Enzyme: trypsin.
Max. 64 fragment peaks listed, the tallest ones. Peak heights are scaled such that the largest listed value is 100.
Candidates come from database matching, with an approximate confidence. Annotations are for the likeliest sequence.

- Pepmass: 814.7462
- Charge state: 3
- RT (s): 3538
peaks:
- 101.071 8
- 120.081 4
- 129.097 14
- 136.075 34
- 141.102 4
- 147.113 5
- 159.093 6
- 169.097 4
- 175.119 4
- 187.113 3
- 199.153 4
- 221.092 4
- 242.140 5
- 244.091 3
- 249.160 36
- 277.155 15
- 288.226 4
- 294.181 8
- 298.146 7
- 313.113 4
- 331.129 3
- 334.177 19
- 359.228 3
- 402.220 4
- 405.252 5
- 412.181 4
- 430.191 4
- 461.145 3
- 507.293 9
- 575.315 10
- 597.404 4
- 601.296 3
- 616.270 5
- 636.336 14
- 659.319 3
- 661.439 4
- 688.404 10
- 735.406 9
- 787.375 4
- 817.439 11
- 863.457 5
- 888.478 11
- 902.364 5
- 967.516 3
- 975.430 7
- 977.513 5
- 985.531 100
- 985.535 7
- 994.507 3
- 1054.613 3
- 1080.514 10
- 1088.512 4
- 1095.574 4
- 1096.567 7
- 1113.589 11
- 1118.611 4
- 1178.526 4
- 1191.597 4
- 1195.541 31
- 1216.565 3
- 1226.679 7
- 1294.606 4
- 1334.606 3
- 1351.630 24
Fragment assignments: 175.12 y1 | 575.32 y5 | 688.40 y6 | 817.44 y7 | 888.48 y8 | 985.53 y9 | 1113.59 y10 | 1226.68 y11 | 244.09 b3 | 331.13 b4 | 430.19 b5 | 616.27 b6 | 975.43 b11 | 1088.51 b12 | 1216.57 b13 | 967.52 y9-H2O | 1095.57 y10-H2O | 1096.57 y10-NH3 | 313.11 b4-H2O | 412.18 b5-H2O | 101.07 a2 | 159.09 immonium W
Matches:
1. AGDSVWASSGGLQLQPAEISEIAR, 99%
Calculated mass: 2441.2187 Da
Bond coverage: 14 of 23
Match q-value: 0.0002
Precursor neutral mass: 2441.217 Da
Order not shown by the fragments: A1-D3, A7-G11, S20-A23